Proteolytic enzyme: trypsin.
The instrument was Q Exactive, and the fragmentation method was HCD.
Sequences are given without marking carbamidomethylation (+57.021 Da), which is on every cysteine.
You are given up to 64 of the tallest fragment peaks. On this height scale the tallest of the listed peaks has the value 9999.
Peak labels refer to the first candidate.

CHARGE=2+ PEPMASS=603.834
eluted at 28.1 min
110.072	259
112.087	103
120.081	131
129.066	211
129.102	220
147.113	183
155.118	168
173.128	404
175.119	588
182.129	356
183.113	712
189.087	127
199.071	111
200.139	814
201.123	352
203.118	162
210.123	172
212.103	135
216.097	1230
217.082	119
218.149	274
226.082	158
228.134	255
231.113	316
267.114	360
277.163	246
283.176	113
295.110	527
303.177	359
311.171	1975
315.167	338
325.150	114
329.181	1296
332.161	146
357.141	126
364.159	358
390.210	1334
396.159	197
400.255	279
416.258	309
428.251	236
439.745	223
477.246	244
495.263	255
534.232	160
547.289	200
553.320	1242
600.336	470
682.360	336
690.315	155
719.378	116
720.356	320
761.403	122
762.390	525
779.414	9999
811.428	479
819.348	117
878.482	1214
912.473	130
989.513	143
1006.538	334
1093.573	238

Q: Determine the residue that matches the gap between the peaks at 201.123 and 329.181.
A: The step is 128.058; glutamine (Q) has residue mass 128.059 and matches it.

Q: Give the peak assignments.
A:
175.12,y(1) +R
303.18,y(2) +Q
416.26,y(3) +I
553.32,y(4) +H
682.36,y(5) +E
779.41,y(6) +P
390.21,y(6)^2
878.48,y(7) +V
439.75,y(7)^2
1006.54,y(8) +Q
1093.57,y(9) +S
547.29,y(9)^2
201.12,b(2) +LS
329.18,b(3) +Q
428.25,b(4) +V
761.40,y(6)-H2O
762.39,y(6)-NH3
989.51,y(8)-NH3
495.26,y(8)-NH3^2
183.11,b(2)-H2O
311.17,b(3)-H2O
173.13,a(2)
400.26,a(4)
200.14,int(QV-CO)
216.10,int(SQ)
228.13,int(QV)
315.17,int(SQV)
364.16,int(PEH)
477.25,int(PEHI)
110.07,imm(H)
112.09,imm(R-NH3)

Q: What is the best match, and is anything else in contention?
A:
* LSQVPEHIQR (confidence 0.99)

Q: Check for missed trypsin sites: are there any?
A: No site was missed.

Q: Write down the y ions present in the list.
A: y1, y2, y3, y4, y5, y6, y7, y8 and y9.

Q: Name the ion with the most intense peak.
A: The annotation at m/z 779.414 is y(6), which stands for the last 6 residues (PEHIQR), charge 1+.

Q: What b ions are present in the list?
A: b2, b3 and b4.